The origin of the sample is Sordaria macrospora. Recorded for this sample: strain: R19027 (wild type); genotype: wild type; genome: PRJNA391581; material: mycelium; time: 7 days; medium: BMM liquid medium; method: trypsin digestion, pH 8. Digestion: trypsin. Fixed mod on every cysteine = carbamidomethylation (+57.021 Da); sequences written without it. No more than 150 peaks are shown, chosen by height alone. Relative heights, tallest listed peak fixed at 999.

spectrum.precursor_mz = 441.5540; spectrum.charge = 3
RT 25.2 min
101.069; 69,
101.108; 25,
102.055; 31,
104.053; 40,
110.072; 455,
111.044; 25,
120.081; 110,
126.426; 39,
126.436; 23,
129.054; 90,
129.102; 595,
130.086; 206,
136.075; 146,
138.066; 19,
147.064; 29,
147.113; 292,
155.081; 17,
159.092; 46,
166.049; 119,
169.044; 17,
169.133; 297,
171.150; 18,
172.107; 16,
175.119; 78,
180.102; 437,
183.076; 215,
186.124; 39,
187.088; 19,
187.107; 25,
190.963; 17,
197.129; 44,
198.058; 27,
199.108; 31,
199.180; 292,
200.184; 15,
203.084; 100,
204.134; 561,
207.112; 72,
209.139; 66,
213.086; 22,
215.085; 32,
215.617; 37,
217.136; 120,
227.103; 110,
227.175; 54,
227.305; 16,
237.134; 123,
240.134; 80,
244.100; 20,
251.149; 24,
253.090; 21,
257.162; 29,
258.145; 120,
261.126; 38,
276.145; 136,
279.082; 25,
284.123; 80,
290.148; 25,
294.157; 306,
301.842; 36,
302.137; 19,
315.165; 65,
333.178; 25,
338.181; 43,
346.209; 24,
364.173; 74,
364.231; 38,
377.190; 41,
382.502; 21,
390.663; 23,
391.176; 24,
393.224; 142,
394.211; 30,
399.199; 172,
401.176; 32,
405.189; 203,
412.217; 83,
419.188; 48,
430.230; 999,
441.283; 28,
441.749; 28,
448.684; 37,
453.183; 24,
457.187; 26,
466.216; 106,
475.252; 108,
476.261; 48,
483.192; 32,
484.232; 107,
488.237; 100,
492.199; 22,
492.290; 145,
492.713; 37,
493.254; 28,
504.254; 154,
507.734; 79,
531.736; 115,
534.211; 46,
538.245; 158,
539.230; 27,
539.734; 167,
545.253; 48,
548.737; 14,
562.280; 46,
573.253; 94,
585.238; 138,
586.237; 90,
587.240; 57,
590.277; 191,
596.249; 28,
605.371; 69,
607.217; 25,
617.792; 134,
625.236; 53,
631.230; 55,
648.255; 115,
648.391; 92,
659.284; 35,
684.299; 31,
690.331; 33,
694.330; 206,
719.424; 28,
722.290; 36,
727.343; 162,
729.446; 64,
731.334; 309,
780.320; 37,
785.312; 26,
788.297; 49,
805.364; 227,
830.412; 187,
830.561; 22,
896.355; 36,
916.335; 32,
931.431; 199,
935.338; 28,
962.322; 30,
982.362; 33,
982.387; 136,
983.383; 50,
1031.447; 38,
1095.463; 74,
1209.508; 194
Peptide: AQGVHVWDPEGK - confident, 99%
Molecular formula: C59H87N17O18; Bonds covered: 9 of 11; Protein match: Ornithine aminotransferase (SMACR_02234, A0A8S8ZBE3); Position in protein: 57-68; Residues the ladder does not order: A1-Q2, G3-V4
Explained peaks: 147.113 = y1 | 204.134 = y2 | 333.178 = y3 | 430.230 = y4 | 215.617 = y4++ | 545.253 = y5 | 731.334 = y6 | 830.412 = y7 | 484.232 = y8++ | 562.280 = y10++ | 493.254 = b5 | 129.102 = y1-H2O | 130.086 = y1-NH3 | 186.124 = y2-H2O | 187.107 = y2-NH3 | 315.165 = y3-H2O | 412.217 = y4-H2O | 617.792 = y11-NH3++ | 183.076 = b2-NH3 | 338.181 = b4-H2O | 172.107 = a2 | 284.123 = internal PEG | 294.157 = internal GVH | 393.224 = internal GVHV | 101.069 = Q immonium | 101.108 = K immonium | 102.055 = E immonium | 110.072 = H immonium | 159.092 = W immonium
Looks chimeric with: IHLQLANDEDR, charge 3, m/z 441.89; its peaks: 175.119 = y1 | 251.149 = b2 | 290.148 = y2 | 364.231 = b3 | 419.188 = y3 | 492.290 = b4 | 534.211 = y4 | 605.371 = b5 | 648.255 = y5